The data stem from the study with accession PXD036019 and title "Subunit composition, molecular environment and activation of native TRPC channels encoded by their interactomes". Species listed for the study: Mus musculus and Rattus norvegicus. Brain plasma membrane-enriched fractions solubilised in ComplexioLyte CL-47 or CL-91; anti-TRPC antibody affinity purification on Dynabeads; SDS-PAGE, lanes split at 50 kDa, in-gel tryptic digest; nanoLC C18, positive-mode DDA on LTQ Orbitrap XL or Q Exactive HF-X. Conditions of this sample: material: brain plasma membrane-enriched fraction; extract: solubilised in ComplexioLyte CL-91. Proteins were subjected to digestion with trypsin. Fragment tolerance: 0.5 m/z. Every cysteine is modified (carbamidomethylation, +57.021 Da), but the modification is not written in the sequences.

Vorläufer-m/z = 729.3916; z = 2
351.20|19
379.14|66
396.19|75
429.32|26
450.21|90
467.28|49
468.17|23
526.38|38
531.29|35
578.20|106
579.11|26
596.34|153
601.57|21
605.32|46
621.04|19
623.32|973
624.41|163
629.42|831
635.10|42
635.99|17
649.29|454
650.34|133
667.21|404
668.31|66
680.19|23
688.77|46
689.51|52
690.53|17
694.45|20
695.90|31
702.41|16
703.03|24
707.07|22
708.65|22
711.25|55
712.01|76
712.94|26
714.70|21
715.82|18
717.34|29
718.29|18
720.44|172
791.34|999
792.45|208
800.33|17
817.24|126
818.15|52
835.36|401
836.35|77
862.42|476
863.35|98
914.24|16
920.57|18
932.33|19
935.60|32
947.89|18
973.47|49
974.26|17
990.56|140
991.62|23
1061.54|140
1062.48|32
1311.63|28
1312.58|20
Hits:
- EAPVAQAPAPPPGQK (confidence 0.99)
Precursor error: +0.8 ppm
Intensity explained: 89%
Bond coverage: 9 of 14
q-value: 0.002
Protein: Protein bassoon (Bsn, O88778)
Organism: Rattus norvegicus
Order taken from the database: E1-A2, P3-V4, P12-K15
Peak assignments:
351.20|19 "?"
379.14|66 "b4-H2O+"
396.19|75 "y8++"
429.32|26 "y4+"
450.21|90 "b5-H2O+"
467.28|49 "?"
468.17|23 "b5+"
526.38|38 "y5+"
531.29|35 "y11++"
578.20|106 "b6-H2O+"
579.11|26 "b6-H2O+ isotope"
596.34|153 "b6+"
601.57|21 "?"
605.32|46 "y6-H2O+"
621.04|19 "?"
623.32|973 "y6+"
624.41|163 "y6+ isotope"
629.42|831 "y13++"
635.10|42 "?"
635.99|17 "?"
649.29|454 "b7-H2O+"
650.34|133 "b7-H2O+ isotope"
667.21|404 "b7+"
668.31|66 "b7+ isotope"
680.19|23 "?"
688.77|46 "?"
689.51|52 "?"
690.53|17 "?"
694.45|20 "y7+"
695.90|31 "?"
702.41|16 "?"
703.03|24 "?"
707.07|22 "?"
708.65|22 "?"
711.25|55 "?"
712.01|76 "?"
712.94|26 "?"
714.70|21 "?"
715.82|18 "?"
717.34|29 "?"
718.29|18 "?"
720.44|172 "p-H2O++"
791.34|999 "y8+"
792.45|208 "y8+ isotope"
800.33|17 "?"
817.24|126 "b9-H2O+"
818.15|52 "b9-H2O+ isotope"
835.36|401 "b9+"
836.35|77 "b9+ isotope"
862.42|476 "y9+"
863.35|98 "y9+ isotope"
914.24|16 "?"
920.57|18 "?"
932.33|19 "?"
935.60|32 "?"
947.89|18 "?"
973.47|49 "y10-NH3+"
974.26|17 "?"
990.56|140 "y10+"
991.62|23 "y10+ isotope"
1061.54|140 "y11+"
1062.48|32 "y11+ isotope"
1311.63|28 "?"
1312.58|20 "?"